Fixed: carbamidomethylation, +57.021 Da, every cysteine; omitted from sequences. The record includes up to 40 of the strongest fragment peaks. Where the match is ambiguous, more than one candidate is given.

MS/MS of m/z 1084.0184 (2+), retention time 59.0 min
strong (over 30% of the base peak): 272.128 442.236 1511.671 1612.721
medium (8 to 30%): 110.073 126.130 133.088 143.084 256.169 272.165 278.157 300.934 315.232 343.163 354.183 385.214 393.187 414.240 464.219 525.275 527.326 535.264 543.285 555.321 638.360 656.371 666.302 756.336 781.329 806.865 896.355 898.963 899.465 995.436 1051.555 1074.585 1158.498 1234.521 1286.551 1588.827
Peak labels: 143.08 [b2+] | 272.13 [b3+] | 272.17 [internal-GIT] | 278.16 [y2+] | 354.18 [internal-PQQ] | 385.21 [b4+] | 393.19 [y3+] | 414.24 [a5+] | 442.24 [b5+] | 464.22 [y4+] | 527.33 [a6+] | 535.26 [y5+] | 555.32 [b6+] | 638.36 [b7-H2O+] | 656.37 [b7+] | 666.30 [y6+] | 756.34 [y13++] | 781.33 [y7+] | 806.87 [y14++] | 896.36 [y8+] | 995.44 [y9+] | 1158.50 [y10+] | 1286.55 [y11+] | 1511.67 [y13+] | 1612.72 [y14+]
Possible identities:
- AAELGITPQQYVDDMAADMK: 99%
Modified residues: none
Theoretical neutral mass: 2165.9973 Da
Precursor mass error: +11.5 ppm
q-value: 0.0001
Species: Carnobacterium divergens
Order taken from the database: P8-Q9, M19-K20

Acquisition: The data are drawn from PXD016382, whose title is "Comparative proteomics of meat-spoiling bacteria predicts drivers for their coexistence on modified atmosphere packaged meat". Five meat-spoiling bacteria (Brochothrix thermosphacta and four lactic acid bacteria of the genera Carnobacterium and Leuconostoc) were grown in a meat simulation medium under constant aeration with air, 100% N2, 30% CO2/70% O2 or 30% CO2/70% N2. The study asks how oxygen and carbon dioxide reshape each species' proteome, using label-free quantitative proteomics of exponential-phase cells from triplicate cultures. The sample: material: bacterial cells; medium: meat simulation medium; time: exponential growth phase. Digested with trypsin. The fragmentation method was HCD, and the measurements were made on Q Exactive HF-X.